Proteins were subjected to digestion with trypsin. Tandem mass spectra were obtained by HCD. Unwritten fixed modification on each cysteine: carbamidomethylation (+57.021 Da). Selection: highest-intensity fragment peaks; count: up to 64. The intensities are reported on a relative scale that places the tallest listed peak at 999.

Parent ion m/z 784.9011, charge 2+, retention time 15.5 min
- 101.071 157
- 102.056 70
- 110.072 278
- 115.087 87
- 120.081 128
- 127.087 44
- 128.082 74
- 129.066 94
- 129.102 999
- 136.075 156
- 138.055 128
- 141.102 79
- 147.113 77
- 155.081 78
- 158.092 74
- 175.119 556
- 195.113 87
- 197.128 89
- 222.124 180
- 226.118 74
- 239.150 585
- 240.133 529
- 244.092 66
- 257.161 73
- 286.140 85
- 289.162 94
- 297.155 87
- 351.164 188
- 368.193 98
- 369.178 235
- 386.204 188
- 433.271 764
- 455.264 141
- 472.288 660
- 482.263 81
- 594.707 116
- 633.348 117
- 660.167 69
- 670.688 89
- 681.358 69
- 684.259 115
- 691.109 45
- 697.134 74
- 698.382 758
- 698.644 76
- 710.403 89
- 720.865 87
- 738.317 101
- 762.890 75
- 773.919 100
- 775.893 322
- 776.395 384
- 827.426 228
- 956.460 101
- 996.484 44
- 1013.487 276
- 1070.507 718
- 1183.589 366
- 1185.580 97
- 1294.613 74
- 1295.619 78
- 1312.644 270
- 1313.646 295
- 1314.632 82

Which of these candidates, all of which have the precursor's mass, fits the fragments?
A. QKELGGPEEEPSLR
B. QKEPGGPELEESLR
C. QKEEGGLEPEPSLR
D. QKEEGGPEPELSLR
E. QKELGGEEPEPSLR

Option E. b and y ions matched in the spectrum: 10 for A, 6 for B, 9 for C, 6 for D and 12 for E.

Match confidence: confident
What each peak is: a1 at 101.071, E immonium at 102.056, y1-NH3 at 158.092, y1 at 175.119, b2-H2O at 239.150, b2-NH3 at 240.133, internal GGE at 244.092, b2 at 257.161, b3-H2O at 368.193, b3-NH3 at 369.178, b3 at 386.204, y4-NH3 at 455.264, y4 at 472.288, b4-NH3 at 482.263, y6-NH3 at 681.358, y6 at 698.382, y13++ at 720.865, parent-H2O++ at 775.893, parent-H2O++ 13C at 776.395, y7 at 827.426, y8 at 956.460, y9 at 1013.487, y10 at 1070.507, y11 at 1183.589, y12-H2O at 1294.613, y12-NH3 at 1295.619, y12 at 1312.644, y12 13C at 1313.646